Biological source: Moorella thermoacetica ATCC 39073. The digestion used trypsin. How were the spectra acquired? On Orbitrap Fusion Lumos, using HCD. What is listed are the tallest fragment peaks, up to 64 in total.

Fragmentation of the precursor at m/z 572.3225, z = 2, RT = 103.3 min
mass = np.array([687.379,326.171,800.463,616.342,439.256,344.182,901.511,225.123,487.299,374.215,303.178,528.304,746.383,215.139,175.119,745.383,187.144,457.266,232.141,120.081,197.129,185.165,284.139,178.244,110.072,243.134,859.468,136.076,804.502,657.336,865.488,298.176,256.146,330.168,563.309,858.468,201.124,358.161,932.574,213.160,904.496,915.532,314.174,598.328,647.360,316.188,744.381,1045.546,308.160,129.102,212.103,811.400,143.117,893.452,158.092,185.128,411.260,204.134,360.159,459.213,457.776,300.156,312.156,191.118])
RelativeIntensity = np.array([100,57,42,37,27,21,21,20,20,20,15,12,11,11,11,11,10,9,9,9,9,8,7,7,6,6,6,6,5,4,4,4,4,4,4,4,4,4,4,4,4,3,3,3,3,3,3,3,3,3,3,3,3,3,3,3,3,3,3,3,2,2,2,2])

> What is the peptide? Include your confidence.
- (ac)-SLTLAELAAGR: secure, 99%

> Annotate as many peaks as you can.
y1-NH3 158.09, y1 175.12, internal-LA 185.13, a2 215.14, b2-H2O 225.12, y2 232.14, b2 243.13, y3 303.18, internal-LAE 314.17, a3 316.19, b3-H2O 326.17, b3 344.18, y4 374.22, b4-H2O 439.26, b4 457.27, y5 487.30, b5 528.30, y6-H2O 598.33, y6 616.34, y7 687.38, y8 800.46, y9 901.51